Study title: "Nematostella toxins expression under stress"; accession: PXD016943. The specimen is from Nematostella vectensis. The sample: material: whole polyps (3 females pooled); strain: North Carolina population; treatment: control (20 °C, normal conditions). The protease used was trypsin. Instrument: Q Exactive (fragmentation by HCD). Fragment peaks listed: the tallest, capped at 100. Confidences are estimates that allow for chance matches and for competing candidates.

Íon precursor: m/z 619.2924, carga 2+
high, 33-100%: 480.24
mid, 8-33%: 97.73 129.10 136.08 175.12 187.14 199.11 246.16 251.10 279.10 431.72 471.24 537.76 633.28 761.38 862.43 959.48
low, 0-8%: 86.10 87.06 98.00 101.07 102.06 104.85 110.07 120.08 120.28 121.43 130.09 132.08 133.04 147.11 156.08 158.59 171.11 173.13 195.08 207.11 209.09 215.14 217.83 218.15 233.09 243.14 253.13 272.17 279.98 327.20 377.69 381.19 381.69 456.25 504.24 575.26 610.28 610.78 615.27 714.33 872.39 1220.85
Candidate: YDPTKEEEAR - 99%
Formula: C52H80N14O21
Error: +6.5 ppm
Cleavages seen: 8 of 9
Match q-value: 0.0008
From protein: Calponin-homology (CH) domain-containing protein (NEMVEDRAFT_v1g88915, A7RPB8)
Position in protein: 22-31
Taxon: Nematostella vectensis
Peak annotations: {"102.06": "Imm-E", "136.08": "Imm-Y", "171.11": "internal PT-CO", "175.12": "y1", "199.11": "internal PT", "246.16": "y2", "251.10": "a2", "279.10": "b2", "327.20": "internal PTK", "381.19": "y6++", "431.72": "y7++", "456.25": "internal PTKE", "471.24": "y8-H2O++", "480.24": "y8++", "504.24": "y4", "537.76": "y9++", "610.28": "precursor-H2O++", "610.78": "precursor-NH3++", "615.27": "y5-H2O", "633.28": "y5", "714.33": "internal PTKEEE", "761.38": "y6", "862.43": "y7", "959.48": "y8"}